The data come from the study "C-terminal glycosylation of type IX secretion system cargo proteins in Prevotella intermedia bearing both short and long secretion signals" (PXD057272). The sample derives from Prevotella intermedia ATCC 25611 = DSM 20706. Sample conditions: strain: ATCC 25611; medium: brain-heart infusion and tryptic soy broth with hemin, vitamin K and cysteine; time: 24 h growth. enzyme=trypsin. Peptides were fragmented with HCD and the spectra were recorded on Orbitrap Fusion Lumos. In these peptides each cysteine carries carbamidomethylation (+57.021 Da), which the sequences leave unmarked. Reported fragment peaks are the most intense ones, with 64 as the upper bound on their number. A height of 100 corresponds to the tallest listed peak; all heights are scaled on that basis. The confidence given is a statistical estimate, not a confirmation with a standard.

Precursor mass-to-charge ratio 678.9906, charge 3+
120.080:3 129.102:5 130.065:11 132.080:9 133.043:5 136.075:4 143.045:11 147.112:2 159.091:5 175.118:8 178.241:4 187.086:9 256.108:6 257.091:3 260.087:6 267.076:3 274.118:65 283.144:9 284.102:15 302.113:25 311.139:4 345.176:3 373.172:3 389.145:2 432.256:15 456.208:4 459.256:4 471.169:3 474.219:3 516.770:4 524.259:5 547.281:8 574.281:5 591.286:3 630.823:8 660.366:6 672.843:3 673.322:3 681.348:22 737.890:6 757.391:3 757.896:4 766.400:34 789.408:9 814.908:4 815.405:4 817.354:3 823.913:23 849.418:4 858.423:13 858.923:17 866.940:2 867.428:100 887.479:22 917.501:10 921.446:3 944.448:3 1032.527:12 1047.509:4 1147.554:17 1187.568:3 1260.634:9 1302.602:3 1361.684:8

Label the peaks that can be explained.
m/z 175.118: y1 +R
m/z 432.256: y3 +KE
m/z 547.281: y4 +D
m/z 660.366: y5 +I
m/z 789.408: y6 +E
m/z 917.501: y7 +K
m/z 459.256: y7^2
m/z 1032.527: y8 +D
m/z 516.770: y8^2
m/z 1147.554: y9 +D
m/z 574.281: y9^2
m/z 1260.634: y10 +L
m/z 630.823: y10^2
m/z 1361.684: y11 +T
m/z 681.348: y11^2
m/z 737.890: y12^2 +L
m/z 766.400: y13^2 +G
m/z 823.913: y14^2 +N[Deamidated]
m/z 867.428: y15^2 +S
m/z 302.113: b2 +DW
m/z 389.145: b3 +S
m/z 757.391: y13-H2O^2
m/z 814.908: y14-H2O^2
m/z 815.405: y14-NH3^2
m/z 858.423: y15-H2O^2
m/z 858.923: y15-NH3^2
m/z 284.102: b2-H2O
m/z 274.118: a2
m/z 260.087: int. SN[Deamidated]G
m/z 373.172: int. DKE
m/z 159.091: Imm-W
m/z 757.896: y13-H2O^2 iso1

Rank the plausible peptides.
DWSN[Deamidated]GLTLDDKEIDKER (0.99)